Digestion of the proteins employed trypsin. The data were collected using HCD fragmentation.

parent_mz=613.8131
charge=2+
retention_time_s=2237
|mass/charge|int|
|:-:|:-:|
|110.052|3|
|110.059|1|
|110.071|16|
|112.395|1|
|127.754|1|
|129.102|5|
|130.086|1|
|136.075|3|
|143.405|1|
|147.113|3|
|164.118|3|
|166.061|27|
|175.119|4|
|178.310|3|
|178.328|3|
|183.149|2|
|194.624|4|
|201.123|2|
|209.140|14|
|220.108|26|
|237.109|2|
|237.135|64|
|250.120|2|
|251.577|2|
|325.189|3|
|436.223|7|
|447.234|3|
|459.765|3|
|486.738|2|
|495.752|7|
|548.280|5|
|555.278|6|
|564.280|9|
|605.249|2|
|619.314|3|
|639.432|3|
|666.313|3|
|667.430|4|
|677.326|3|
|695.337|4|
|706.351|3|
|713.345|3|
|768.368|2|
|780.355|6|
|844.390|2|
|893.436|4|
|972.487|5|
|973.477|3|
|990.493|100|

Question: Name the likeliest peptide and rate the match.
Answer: VHPLNTESAMK, very high

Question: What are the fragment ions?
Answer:
y1	147.113
y4	436.223
y6	666.313
y7	780.355
y8	893.436
y9	990.493
y9²⁺	495.752
y10²⁺	564.280
b2	237.135
y1-H2O	129.102
y1-NH3	130.086
y9-H2O	972.487
y9-NH3	973.477
y10-H2O²⁺	555.278
a2	209.140
internal-PLN	325.189
imm(H)	110.071

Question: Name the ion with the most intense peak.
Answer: m/z 990.493 = y9; the last 9 residues (PLNTESAMK), charge 1+.